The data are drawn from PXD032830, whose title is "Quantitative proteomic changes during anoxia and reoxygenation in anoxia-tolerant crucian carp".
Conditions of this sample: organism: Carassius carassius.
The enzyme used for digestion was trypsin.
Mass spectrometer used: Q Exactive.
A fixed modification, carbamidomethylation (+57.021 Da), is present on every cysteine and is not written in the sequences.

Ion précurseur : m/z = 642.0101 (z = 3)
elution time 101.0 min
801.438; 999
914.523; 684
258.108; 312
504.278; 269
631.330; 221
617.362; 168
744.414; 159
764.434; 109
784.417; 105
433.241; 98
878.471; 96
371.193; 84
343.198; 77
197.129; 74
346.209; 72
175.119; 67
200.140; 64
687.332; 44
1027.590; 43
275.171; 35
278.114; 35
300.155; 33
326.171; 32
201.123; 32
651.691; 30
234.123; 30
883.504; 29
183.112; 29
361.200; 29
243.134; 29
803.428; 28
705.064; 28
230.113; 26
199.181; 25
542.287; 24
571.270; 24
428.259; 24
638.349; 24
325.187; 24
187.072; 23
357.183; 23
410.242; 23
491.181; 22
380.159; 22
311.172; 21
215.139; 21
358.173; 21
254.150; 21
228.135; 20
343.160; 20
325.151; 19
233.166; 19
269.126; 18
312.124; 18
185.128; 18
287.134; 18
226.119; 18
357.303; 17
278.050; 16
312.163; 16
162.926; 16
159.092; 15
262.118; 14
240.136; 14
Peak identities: 275.171 y3 | 346.209 y4 | 433.241 y5 | 504.278 y6 | 617.362 y7 | 764.434 y8 | 878.471 y9 | 200.140 b2 | 428.259 b4 | 542.287 b5 | 784.417 b7 | 883.504 b8 | 201.123 y2-NH3 | 183.112 b2-NH3 | 311.172 b3-H2O | 410.242 b4-H2O | 638.349 b6-NH3 | 230.113 int ASA | 287.134 int ASAG | 325.151 int EVN-H2O | 343.160 int EVN | 343.198 int LASA
Assignment: AKEVNLEVYNFLASAGAK
Posterior probability: 99%
Calculated mass: 1923.0102 Da | Error: -0.9 ppm | Share of listed intensity explained: 29% | Backbone bonds with an ion: 12 of 17 | Observed mass: 1923.008 Da | Order not fixed by the main ion series: A1-K2, E3-V4, L6-E7, G16-K18